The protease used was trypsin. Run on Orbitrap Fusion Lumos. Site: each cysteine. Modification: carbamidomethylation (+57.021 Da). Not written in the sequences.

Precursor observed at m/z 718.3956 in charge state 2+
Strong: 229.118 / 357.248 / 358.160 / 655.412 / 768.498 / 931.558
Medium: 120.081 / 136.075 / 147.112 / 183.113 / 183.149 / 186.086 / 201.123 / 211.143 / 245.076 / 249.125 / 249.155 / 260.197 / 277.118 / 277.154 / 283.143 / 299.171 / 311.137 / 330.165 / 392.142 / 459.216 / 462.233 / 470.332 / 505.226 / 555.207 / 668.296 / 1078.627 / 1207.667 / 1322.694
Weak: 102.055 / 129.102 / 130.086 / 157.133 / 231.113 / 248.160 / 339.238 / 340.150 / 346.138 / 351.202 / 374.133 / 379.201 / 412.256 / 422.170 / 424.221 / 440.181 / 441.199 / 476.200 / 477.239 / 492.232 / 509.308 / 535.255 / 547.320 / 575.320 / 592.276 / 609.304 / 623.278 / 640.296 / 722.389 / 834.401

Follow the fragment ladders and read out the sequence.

The neutral mass of the precursor (m/z 718.3956, 2+) is 1434.777 Da.

y series, read from the C-terminus, starting from water plus a proton (19.018):
y1 147.112: +128.094 = K
y2 260.197: +113.085 = L/I
y3 357.248: +97.051 = P
y4 470.332: +113.084 = L/I
y6 655.412: +185.080 = a gap, perhaps A + N, or G + Q
y7 768.498: +113.086 = L/I
y8 931.558: +163.060 = Y
y9 1078.627: +147.069 = F
y10 1207.667: +129.040 = E
y11 1322.694: +115.027 = D
From: last y ion; to: whole peptide (MH+); difference: 113.09 = L/I

b series, read from the N-terminus, beginning at a proton (1.007):
b2 229.118: +228.111 = a gap, perhaps D + L/I, or E + V, or M + P
b3 358.160: +129.042 = E
b4 505.226: +147.066 = F
b5 668.296: +163.070 = Y

The steps fix LDEFYL<185.080>LPLK, where a mass stands for residues that they leave open. Read L as L or I.

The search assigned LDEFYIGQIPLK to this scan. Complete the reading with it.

185.080: GQ, 185.080 by calculation
Peptide mass: 1434.776 Da (calculated).

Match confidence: 99%
Explained peaks: 147.112 [y1]; 260.197 [y2]; 357.248 [y3]; 470.332 [y4]; 655.412 [y6]; 768.498 [y7]; 931.558 [y8]; 1078.627 [y9]; 1207.667 [y10]; 1322.694 [y11]; 229.118 [b2]; 358.160 [b3]; 505.226 [b4]; 668.296 [b5]; 129.102 [y1-H2O]; 130.086 [y1-NH3]; 339.238 [y3-H2O]; 340.150 [b3-H2O]; 201.123 [a2]; 330.165 [a3]; 640.296 [a5]; 183.149 [internal-IP-CO]; 186.086 [internal-GQ]; 211.143 [internal-IP]; 245.076 [internal-DE]; 249.125 [internal-EF-CO]; 277.118 [internal-EF]; 277.154 [internal-YI]; 283.143 [internal-FY-CO]; 299.171 [internal-IGQ]; 311.137 [internal-FY]; 374.133 [internal-DEF-H2O]; 392.142 [internal-DEF]; 412.256 [internal-IGQI]; 422.170 [internal-EFY-H2O]; 424.221 [internal-FYI]; 440.181 [internal-EFY]; 462.233 [internal-YIGQ]; 555.207 [internal-DEFY]; 102.055 [immonium E]; 120.081 [immonium F]; 136.075 [immonium Y]